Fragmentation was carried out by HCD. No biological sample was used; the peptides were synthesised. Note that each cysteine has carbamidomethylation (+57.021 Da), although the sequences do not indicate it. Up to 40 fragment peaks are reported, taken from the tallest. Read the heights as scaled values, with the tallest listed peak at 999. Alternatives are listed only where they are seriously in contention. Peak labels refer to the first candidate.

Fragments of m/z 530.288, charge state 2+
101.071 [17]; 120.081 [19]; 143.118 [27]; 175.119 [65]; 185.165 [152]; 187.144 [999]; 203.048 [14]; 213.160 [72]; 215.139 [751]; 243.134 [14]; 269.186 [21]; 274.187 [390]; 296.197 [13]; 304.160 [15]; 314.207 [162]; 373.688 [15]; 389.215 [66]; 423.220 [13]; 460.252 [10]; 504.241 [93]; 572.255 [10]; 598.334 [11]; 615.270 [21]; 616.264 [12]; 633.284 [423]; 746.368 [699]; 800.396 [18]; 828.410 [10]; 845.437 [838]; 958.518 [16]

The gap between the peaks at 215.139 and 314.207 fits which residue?
They sit 99.068 apart, and that matches valine (V) (residue mass 99.068).

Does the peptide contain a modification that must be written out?
Modifications to report: none.

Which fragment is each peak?
175.119 (y1 +R); 274.187 (y2 +V); 389.215 (y3 +D); 504.241 (y4 +D); 633.284 (y5 +E); 746.368 (y6 +I); 373.688 (y6 2+); 845.437 (y7 +V); 423.220 (y7 2+); 958.518 (y8 +L); 215.139 (b2 +TL); 314.207 (b3 +V); 615.270 (y5-H2O); 828.410 (y7-NH3); 296.197 (b3-H2O); 187.144 (a2); 185.165 (internal-LV-CO); 213.160 (internal-LV); 243.134 (internal-IE)

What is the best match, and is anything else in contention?
TLVIEDDVR
Confidence: near certain, 99%

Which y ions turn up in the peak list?
y1, y2, y3, y4, y5, y6, y7 and y8.